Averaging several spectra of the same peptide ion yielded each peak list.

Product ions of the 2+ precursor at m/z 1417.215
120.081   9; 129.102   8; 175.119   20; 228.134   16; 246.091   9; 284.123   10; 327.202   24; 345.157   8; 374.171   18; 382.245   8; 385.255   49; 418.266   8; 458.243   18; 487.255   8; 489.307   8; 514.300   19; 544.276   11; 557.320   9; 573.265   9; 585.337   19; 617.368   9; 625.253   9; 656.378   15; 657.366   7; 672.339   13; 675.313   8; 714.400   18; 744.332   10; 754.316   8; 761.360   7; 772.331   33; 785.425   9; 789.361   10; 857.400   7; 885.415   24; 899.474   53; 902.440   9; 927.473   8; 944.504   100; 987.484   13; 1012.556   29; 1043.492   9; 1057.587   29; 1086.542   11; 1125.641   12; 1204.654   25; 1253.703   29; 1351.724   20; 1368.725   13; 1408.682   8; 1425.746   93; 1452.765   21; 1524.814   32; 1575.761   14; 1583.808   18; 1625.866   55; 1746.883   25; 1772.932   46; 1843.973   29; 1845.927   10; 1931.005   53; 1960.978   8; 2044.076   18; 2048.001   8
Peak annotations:
- y1, 175.119
- y3, 385.255
- y4, 514.300
- y5, 585.337
- y6, 656.378
- y8, 899.474
- y9, 1012.556
- y10, 1125.641
- y11, 1253.703
- y12, 1368.725
- y13, 1425.746
- y14, 1524.814
- y15, 1625.866
- y16, 1772.932
- y17, 1843.973
- y18, 1931.005
- y19, 2044.076
- b13, 1408.682
- b7-H2O, 772.331
- b8-H2O, 885.415
- b10-H2O, 1043.492
- GPE internal, 284.123
- PEF internal, 374.171
- PEFL internal, 487.255
- F immonium, 120.081
Putative peptide: LN(+0.98)MGPEFLSAFTVGDQLLWGAAEPLR [almost certain]
PTMs: deamidation on N2 | Elemental formula: C130H197N31O38S | Bonds covered: 17 of 25 | Taxon: Escherichia coli | Order not shown by the fragments: L1-F7, W19-G20, P24-L25

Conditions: The material is from Escherichia coli. Precursor fragmentation: HCD.